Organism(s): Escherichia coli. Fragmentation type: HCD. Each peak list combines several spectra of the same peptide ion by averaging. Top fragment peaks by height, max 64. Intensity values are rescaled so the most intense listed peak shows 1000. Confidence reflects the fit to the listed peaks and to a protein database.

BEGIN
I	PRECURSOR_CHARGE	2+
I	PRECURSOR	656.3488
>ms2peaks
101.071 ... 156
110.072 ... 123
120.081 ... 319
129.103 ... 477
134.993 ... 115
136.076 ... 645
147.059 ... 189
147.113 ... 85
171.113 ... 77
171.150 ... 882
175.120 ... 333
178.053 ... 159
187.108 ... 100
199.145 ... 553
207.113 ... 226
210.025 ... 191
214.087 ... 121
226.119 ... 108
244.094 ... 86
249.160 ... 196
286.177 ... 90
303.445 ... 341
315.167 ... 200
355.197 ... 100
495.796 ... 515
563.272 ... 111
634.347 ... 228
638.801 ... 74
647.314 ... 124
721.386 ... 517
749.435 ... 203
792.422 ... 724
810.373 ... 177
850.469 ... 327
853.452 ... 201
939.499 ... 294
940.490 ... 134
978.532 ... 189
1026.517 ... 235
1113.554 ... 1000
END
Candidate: VVSSFASSSTLAR (confidence 0.99)
Modifications: none | Chemical formula: C56H94N16O20 | Calculated monoisotopic mass: 1310.6830 Da | Share of listed intensity explained: 50% | Cleavages seen: 7 of 12 | Protein: Molybdate-binding protein ModA (modA, P37329) | Organism: Escherichia coli | Residues whose order the peaks leave open: S8-A12
Annotated peaks: 120.081 [immonium F], 171.150 [a2], 175.120 [y1], 187.108 [int. VS], 199.145 [b2], 286.177 [b3], 355.197 [b4-H2O], 634.347 [y6], 721.386 [y7], 792.422 [y8], 939.499 [y9], 940.490 [y9 13C], 1026.517 [y10], 1113.554 [y11]